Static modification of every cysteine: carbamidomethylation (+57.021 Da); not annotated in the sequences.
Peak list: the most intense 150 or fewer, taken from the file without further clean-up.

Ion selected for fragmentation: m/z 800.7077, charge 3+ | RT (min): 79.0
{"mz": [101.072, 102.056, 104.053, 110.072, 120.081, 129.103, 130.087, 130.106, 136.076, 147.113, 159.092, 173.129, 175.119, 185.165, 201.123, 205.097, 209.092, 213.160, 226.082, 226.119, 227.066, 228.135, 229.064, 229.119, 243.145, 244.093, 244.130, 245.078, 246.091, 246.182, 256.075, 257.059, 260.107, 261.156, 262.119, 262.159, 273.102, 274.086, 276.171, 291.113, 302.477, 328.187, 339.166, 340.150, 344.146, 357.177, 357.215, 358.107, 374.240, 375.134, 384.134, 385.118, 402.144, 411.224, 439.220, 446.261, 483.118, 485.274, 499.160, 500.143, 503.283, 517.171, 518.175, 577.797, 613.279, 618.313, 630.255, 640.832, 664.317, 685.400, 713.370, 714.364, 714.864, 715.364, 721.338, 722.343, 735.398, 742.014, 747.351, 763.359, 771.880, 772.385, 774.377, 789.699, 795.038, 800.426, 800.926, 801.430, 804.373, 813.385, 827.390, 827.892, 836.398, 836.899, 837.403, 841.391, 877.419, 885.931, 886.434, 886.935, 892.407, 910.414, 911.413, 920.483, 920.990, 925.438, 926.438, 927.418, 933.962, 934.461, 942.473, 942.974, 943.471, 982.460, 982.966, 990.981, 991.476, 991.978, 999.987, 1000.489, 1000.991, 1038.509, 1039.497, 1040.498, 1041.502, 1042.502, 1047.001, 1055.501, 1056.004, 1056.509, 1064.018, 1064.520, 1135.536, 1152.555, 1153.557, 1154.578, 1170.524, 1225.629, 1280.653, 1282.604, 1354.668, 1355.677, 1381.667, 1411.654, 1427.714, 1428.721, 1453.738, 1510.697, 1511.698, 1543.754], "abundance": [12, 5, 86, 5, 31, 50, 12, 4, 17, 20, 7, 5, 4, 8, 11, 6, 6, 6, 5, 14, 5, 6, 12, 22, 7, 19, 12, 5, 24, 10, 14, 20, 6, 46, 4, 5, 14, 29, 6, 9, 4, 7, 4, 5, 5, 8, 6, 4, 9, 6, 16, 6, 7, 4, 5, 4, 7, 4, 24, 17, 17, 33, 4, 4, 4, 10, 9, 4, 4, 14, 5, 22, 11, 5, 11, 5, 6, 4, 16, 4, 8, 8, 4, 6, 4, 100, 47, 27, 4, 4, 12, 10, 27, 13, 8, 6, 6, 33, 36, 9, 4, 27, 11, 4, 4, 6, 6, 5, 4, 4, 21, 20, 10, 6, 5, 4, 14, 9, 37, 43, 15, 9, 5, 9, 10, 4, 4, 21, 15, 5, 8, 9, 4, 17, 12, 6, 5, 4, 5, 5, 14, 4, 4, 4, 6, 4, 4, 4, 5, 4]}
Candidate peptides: {"(+27.99)-NMQDLVEDFKNKYEDEINK": 0.50}
Neutral mass: 2399.101 Da
Fragment matches:
101.072: immonium Q
102.056: immonium E
104.053: immonium M
120.081: immonium F
129.103: y(1)-H2O
130.087: y(1)-NH3
130.106: y(1)-H2O isotope
136.076: immonium Y
147.113: y(1)
185.165: internal-LV-CO
201.123: internal-DL-CO
213.160: internal-LV
227.066: internal-ED-H2O
228.135: internal-IN
229.119: internal-DL
243.145: y(2)-H2O
244.093: internal-QD
244.130: y(2)-NH3
245.078: internal-ED
246.091: a(2)
256.075: b(2)-H2O
257.059: b(2)-NH3
260.107: internal-MQ
261.156: y(2)
262.159: y(2) isotope
274.086: b(2)
276.171: internal-FK
328.187: internal-DLV
344.146: internal-VED
357.177: internal-QDL
357.215: y(3)-NH3
374.240: y(3)
375.134: internal-MQD
384.134: b(3)-H2O
385.118: b(3)-NH3
402.144: b(3)
485.274: y(4)-H2O
499.160: b(4)-H2O
500.143: b(4)-NH3
503.283: y(4)
517.171: b(4)
518.175: b(4) isotope
618.313: y(5)
630.255: b(5)
640.832: y(10)++
714.364: y(11)++
714.864: y(11)++ isotope
715.364: y(11)++ 2nd isotope
747.351: y(6)
763.359: y(12)-NH3++
771.880: y(12)++
772.385: y(12)++ isotope
795.038: p-NH3+++
827.390: b(13)++
827.892: b(13)++ isotope
836.398: y(13)++
836.899: y(13)++ isotope
837.403: y(13)++ 2nd isotope
877.419: y(14)-NH3++
885.931: y(14)++
886.434: y(14)++ isotope
886.935: y(14)++ 2nd isotope
892.407: y(7)-H2O
910.414: y(7)
911.413: y(7) isotope
933.962: y(15)-NH3++
934.461: y(15)-NH3++ isotope
942.473: y(15)++
942.974: y(15)++ isotope
943.471: y(15)++ 2nd isotope
990.981: y(16)-H2O++
991.476: y(16)-NH3++
991.978: y(16)-NH3++ isotope
999.987: y(16)++
1000.489: y(16)++ isotope
1000.991: y(16)++ 2nd isotope
1038.509: y(8)
1055.501: y(17)-NH3++
1056.004: y(17)-NH3++ isotope
1056.509: y(17)-NH3++ 2nd isotope
1064.018: y(17)++
1064.520: y(17)++ isotope
1135.536: y(9)-NH3
1152.555: y(9)
1153.557: y(9) isotope
1280.653: y(10)
1427.714: y(11)
1428.721: y(11) isotope

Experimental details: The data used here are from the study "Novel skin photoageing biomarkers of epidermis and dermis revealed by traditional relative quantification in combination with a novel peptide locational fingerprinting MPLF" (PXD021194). This one is from Homo sapiens. Cleaved with trypsin. Acquisition: HCD on Q Exactive.